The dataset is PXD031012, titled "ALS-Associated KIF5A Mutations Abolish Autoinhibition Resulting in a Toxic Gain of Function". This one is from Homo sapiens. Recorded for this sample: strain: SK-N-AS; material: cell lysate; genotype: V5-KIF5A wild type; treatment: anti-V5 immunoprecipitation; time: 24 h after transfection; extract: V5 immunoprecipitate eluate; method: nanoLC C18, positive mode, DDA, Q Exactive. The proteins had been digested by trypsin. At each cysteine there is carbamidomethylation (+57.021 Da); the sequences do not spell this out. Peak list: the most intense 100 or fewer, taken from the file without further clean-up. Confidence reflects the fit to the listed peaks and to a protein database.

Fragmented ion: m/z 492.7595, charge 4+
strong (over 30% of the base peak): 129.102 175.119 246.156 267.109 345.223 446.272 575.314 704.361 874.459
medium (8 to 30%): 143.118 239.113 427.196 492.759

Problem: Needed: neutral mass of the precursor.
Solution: 1967.009 Da, obtained as 4 × (m/z − 1.00728).

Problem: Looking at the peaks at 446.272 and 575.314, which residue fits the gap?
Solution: The observed gap, 129.042, agrees with the residue mass of glutamate (E), 129.043.

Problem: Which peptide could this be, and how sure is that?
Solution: HEQSKQDLKGLEETVAR (0.99)

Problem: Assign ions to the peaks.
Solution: 175.119 (y1+), 239.113 (a2+), 246.156 (y2+), 267.109 (b2+), 345.223 (y3+), 427.196 (b7++), 446.272 (y4+), 492.759 (p++++), 575.314 (y5+), 704.361 (y6+), 874.459 (y8+)